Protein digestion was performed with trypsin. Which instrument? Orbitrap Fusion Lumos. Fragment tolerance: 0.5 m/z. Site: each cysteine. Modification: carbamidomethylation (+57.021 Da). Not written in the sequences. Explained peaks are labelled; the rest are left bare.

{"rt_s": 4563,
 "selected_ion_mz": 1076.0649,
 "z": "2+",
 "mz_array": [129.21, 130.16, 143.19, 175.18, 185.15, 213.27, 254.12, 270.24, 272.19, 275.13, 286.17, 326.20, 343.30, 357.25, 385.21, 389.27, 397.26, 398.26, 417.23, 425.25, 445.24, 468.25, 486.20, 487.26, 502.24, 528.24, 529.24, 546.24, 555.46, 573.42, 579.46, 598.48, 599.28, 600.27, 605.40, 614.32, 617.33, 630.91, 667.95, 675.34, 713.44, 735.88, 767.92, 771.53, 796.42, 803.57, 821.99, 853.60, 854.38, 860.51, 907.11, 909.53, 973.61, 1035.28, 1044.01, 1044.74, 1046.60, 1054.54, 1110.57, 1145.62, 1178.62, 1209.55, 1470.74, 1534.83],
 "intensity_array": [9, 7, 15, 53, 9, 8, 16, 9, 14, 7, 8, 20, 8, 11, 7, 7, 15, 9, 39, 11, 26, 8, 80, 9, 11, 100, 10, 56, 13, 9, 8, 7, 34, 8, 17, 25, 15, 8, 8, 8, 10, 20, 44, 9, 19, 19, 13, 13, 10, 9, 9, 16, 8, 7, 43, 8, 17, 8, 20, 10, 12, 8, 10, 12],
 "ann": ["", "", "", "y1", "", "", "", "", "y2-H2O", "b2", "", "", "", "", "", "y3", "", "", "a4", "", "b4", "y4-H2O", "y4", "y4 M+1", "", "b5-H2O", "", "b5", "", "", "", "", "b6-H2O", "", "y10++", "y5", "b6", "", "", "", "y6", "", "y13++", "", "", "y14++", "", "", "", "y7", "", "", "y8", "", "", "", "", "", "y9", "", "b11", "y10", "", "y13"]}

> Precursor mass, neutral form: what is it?
The calculation (m/z − 1.00728) × 2 returns 2150.115 Da.

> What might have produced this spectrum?
  [Gln->pyro-Glu]-QYGITAPIDVHLM[Oxidation]VKPVDR, probability 0.99

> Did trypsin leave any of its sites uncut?
No missed sites.

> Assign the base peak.
At m/z 528.24 the ion is b5-H2O, which denotes the first 5 residues (QYGIT), charge 1+ after loss of water.

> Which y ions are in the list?
y1, y3, y4, y5, y6, y7, y8, y9, y10, y13 and y14.